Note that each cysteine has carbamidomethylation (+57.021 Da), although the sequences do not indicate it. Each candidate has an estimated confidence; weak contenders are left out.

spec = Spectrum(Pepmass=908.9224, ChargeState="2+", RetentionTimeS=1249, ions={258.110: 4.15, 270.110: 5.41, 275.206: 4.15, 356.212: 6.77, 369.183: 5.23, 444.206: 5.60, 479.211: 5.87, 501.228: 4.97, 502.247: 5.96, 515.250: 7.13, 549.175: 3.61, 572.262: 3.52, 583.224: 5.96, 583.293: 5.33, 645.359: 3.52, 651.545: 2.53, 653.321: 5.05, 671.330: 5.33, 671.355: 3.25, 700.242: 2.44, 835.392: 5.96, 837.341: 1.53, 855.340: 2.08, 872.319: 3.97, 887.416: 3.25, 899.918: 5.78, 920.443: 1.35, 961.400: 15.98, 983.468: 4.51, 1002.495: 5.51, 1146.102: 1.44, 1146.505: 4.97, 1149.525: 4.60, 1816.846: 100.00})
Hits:
1. VASEQGVYPADM[+15.9949]DYKK, fairly high
Explained intensity: 16%; Backbone bonds with an ion: 5 of 15; Protein match: ABC transporter substrate-binding protein (CCNA_02716, A0A0H3CCW7); Position in protein: 308-323; Protein's organism: Caulobacter vibrioides; Stretches of unproven order: V1-Q5, Y8-A10, D11-Y14
Explained peaks: [(275.206, "y(2)"), (1146.505, "y(9)"), (515.250, "b(5)"), (572.262, "b(6)"), (671.330, "b(7)"), (1002.495, "b(10)"), (653.321, "b(7)-H2O"), (899.918, "precursor-H2O^2")]

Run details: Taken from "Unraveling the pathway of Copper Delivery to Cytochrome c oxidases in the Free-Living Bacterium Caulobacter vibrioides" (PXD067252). The sample analysed here came from Caulobacter vibrioides NA1000. Experimental condition: strain: NA1000; material: whole cells. The digesting enzyme was trypsin. The mass spectrometer was timsTOF Pro.